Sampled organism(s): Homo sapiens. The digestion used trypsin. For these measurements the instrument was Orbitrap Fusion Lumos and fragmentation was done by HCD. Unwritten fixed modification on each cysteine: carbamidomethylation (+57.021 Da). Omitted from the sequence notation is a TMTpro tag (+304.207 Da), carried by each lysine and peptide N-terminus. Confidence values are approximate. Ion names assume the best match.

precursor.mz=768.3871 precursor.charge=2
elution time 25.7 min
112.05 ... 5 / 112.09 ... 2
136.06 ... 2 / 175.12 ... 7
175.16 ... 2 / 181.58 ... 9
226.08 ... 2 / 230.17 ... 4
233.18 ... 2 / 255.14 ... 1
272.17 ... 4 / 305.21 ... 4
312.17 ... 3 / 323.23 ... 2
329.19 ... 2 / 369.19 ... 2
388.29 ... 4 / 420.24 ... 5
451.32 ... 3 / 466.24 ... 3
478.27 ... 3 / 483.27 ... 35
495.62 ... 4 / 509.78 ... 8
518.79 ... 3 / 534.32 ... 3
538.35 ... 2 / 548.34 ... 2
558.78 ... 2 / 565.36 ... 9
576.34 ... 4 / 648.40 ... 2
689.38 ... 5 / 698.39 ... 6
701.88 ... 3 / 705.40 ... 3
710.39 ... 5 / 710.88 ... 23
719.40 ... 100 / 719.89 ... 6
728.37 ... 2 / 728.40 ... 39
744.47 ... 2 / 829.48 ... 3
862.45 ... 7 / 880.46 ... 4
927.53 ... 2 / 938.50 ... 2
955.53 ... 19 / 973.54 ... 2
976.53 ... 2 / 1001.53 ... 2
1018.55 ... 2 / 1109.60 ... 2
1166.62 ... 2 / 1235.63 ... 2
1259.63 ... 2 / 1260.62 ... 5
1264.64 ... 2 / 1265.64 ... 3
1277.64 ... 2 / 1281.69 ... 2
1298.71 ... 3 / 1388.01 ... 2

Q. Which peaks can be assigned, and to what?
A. 175.12 is y1 +R | 272.17 is y2 +P | 329.19 is y3 +G | 483.27 is y5 +PG | 420.24 is b1 +D | 576.34 is b2 +R | 829.48 is b5 +PVG | 255.14 is y2-NH3 | 312.17 is y3-NH3 | 369.19 is y4-NH3 | 466.24 is y5-NH3 | 862.45 is y10-H3PO4 | 1018.55 is y11-H3PO4 | 509.78 is y11-H3PO4²⁺ | 955.53 is b7-H3PO4 | 478.27 is b7-H3PO4²⁺ | 1109.60 is b9-H3PO4 | 1166.62 is b10-H3PO4 | 719.40 is prec-H3PO4²⁺ | 112.09 is imm(R-NH3) | 305.21 is tag ion

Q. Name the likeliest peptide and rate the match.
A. DRPVGGS[Phospho]PGGPR, confident

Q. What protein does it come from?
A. E3 ubiquitin-protein ligase ZNRF2 (ZNRF2, Q8NHG8), residues 129 to 140.

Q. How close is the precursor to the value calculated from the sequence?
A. Theory gives m/z 768.3862; the error is then +1.2 ppm.

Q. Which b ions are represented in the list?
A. b1, b2 and b5.

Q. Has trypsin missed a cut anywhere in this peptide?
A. Zero missed sites.